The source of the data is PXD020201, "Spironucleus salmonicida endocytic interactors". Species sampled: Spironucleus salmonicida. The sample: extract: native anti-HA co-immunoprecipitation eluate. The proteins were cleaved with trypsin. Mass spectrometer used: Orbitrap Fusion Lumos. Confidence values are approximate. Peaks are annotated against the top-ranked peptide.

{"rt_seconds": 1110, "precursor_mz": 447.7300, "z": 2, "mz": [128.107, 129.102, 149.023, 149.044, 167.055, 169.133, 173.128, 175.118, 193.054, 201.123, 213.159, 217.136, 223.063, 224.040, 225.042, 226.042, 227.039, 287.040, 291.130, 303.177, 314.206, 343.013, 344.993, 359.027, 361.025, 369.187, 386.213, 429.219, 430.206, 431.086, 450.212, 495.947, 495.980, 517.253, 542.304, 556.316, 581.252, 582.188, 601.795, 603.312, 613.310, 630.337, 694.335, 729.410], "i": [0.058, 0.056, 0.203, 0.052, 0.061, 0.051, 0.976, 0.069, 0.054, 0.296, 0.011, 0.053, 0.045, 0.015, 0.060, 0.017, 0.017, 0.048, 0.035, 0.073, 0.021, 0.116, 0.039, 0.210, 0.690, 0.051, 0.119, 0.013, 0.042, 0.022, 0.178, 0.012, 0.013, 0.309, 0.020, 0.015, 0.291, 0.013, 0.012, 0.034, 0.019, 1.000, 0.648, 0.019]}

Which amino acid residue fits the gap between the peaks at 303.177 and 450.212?
The residue mass of methionine (M) with oxidation is 147.035, which matches the gap of 147.035.

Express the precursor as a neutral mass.
Take the m/z, subtract 1.00728, multiply what remains by 2, and you get 893.445 Da.

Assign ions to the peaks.
173.13 a2 | 175.12 y1 | 201.12 b2 | 213.16 internal VL | 291.13 y5++ | 303.18 y3 | 314.21 b3 | 386.21 y4-CH4SO | 450.21 y4 | 517.25 y5-CH4SO | 581.25 y5 | 630.34 y6-CH4SO | 694.34 y6 | 729.41 y7-CH4SO

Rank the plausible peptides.
TVLMM(+15.99)GAR
Reliability: high

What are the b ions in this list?
b2 and b3.